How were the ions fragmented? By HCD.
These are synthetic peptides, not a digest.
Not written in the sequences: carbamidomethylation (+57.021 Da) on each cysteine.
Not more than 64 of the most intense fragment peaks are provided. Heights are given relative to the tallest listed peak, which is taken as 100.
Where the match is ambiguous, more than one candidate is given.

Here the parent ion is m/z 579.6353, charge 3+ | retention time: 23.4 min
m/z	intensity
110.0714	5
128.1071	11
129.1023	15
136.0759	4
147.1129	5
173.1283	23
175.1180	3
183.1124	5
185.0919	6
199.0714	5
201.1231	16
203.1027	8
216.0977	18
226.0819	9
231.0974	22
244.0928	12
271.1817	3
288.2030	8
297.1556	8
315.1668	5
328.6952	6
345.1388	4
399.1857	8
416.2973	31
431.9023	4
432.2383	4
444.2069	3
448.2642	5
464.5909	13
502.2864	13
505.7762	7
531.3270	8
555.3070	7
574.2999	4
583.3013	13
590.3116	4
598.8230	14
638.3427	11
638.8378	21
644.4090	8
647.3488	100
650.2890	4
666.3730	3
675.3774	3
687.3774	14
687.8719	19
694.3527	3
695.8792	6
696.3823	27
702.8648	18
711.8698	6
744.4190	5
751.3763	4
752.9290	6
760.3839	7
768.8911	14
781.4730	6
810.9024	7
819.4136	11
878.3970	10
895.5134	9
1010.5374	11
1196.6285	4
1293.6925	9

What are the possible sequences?
VTNEPSVDNHLDLRK
Probability: 99%

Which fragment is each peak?
H immonium 110.0714; y(1)-H2O 129.1023; y(1) 147.1129; a(2) 173.1283; b(2)-H2O 183.1124; int PS 185.0919; b(2) 201.1231; int TN 216.0977; int NE-H2O 226.0819; int NE 244.0928; b(3)-H2O 297.1556; b(3) 315.1668; int TNE 345.1388; int PSVD 399.1857; y(3) 416.2973; b(4) 444.2069; y(7)(2+) 448.2642; y(8)(2+) 505.7762; y(4) 531.3270; y(9)(2+) 555.3070; y(10)-NH3(2+) 590.3116; y(10)(2+) 598.8230; y(11)-H2O(2+) 638.3427; y(11)-NH3(2+) 638.8378; y(5) 644.4090; y(11)(2+) 647.3488; int PSVDNH 650.2890; y(12)-H2O(2+) 702.8648; y(12)(2+) 711.8698; y(13)-NH3(2+) 760.3839; y(13)(2+) 768.8911; y(6) 781.4730; y(14)-NH3(2+) 810.9024; y(14)(2+) 819.4136; y(7) 895.5134; y(8) 1010.5374; y(10) 1196.6285; y(11) 1293.6925